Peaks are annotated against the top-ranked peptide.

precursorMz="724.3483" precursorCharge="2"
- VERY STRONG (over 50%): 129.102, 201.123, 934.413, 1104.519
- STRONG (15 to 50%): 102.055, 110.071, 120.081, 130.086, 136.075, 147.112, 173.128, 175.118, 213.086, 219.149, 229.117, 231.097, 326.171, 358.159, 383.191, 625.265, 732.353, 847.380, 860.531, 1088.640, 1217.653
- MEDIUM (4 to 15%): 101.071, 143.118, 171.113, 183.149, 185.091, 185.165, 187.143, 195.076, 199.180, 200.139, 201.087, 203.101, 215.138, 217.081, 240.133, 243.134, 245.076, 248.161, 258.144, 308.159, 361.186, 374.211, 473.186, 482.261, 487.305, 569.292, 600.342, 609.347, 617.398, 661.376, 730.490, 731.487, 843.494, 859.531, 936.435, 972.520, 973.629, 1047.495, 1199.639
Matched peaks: {"147.112": "y1", "248.161": "y2", "482.261": "y4", "569.292": "y5", "732.353": "y6", "847.380": "y7", "934.413": "y8", "1047.495": "y9", "1104.519": "y10", "231.097": "b2", "129.102": "y1-H2O", "130.086": "y1-NH3", "213.086": "b2-H2O", "326.171": "b3-H2O", "383.191": "b4-H2O", "102.055": "a1", "203.101": "a2", "240.133": "internal GLS-H2O", "258.144": "internal GLS", "120.081": "immonium F", "136.075": "immonium Y"}
ID: ETIGLSDYSSFTK
P(correct): 0.99
Close rivals: nothing close
Modified residues: none | Chemical formula: C64H98N14O24 | Error: -4.0 ppm | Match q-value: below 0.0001 | Protein match: Pyruvate dehydrogenase phosphatase regulatory subunit, mitochondrial (A0A7M7TBT4) | Stretches of unproven order: E1-T2, S10-F11

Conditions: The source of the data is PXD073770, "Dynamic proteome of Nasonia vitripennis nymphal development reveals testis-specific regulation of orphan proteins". Taxon: Nasonia vitripennis. The digesting enzyme was trypsin. Data were collected on Q Exactive HF.